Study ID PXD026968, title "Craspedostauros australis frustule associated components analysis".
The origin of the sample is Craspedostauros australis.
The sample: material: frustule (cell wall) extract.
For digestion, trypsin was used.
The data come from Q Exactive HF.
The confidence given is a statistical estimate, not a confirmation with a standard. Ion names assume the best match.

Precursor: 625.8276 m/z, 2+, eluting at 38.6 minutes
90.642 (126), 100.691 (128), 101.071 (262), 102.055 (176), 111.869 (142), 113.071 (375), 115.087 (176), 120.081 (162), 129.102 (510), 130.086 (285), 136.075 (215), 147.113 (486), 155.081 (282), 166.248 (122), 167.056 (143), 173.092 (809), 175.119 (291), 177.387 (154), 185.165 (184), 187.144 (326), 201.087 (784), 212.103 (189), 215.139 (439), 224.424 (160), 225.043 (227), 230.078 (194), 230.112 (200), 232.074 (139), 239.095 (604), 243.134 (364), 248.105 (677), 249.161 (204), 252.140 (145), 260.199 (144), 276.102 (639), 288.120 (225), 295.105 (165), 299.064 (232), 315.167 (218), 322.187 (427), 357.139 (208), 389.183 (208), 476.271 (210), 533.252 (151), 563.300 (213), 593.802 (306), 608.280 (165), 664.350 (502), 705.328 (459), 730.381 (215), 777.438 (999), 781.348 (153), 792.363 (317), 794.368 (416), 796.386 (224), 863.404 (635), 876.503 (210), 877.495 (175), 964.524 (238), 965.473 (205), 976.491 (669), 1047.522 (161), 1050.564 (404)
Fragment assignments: 147.113 is y1+ | 260.199 is y2+ | 476.271 is y4+ | 563.300 is y5+ | 664.350 is y6+ | 777.438 is y7+ | 876.503 is y8+ | 1050.564 is y10+ | 201.087 is b2+ | 288.120 is b3+ | 129.102 is y1-H2O+ | 130.086 is y1-NH3+ | 357.139 is b4-H2O+ | 173.092 is a2+ | 102.055 is imm. E
Match: AESSVLTSSEIK
Match probability: 0.99
Modifications: none | Chemical formula: C52H91N13O22 | Monoisotopic mass: 1249.6402 Da | Precursor mass error: +0.4 ppm | Intensity explained: 32% | Bonds covered: 9 of 11 | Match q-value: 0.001 | Stretches of unproven order: A1-E2, S9-E10